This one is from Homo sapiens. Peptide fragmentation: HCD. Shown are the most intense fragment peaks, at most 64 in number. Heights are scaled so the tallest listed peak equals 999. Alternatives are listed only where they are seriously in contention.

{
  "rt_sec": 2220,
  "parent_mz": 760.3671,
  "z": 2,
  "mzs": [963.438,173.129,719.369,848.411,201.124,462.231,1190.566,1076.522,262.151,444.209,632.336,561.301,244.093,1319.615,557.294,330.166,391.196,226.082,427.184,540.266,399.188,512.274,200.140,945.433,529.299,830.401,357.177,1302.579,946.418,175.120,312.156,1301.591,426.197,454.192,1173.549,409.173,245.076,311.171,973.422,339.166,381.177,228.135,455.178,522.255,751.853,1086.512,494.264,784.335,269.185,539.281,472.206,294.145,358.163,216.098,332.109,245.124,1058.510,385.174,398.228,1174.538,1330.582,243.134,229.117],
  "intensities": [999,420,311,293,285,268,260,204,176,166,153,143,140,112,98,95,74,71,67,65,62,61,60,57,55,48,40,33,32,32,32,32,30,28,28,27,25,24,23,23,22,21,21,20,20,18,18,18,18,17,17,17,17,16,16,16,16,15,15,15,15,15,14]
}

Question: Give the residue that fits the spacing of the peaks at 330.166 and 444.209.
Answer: A gap of 114.043 fits asparagine (N), residue mass 114.043.

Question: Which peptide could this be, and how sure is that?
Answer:
  SLENIDESAVAESR | firm

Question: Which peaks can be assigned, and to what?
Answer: 173.129 is a2, 175.120 is y1, 200.140 is int. NI-CO, 201.124 is b2, 216.098 is int. EN-CO, 226.082 is int. EN-H2O, 228.135 is int. NI, 229.117 is int. ID, 243.134 is int. LE, 244.093 is int. EN, 245.076 is int. DE, 245.124 is y2-NH3, 262.151 is y2, 312.156 is b3-H2O, 330.166 is b3, 332.109 is int. DES, 339.166 is int. LEN-H2O, 357.177 is int. LEN, 358.163 is int. IDE, 391.196 is y3, 426.197 is b4-H2O, 427.184 is b4-NH3, 444.209 is b4, 462.231 is y4, 472.206 is int. ENID, 529.299 is a5, 539.281 is b5-H2O, 540.266 is b5-NH3, 557.294 is b5, 561.301 is y5, 632.336 is y6, 719.369 is y7, 751.853 is parent-NH3^2, 784.335 is b7-NH3, 830.401 is y8-H2O, 848.411 is y8, 945.433 is y9-H2O, 946.418 is y9-NH3, 963.438 is y9, 1058.510 is b10, 1076.522 is y10, 1173.549 is y11-NH3, 1190.566 is y11, 1301.591 is y12-H2O, 1302.579 is y12-NH3, 1319.615 is y12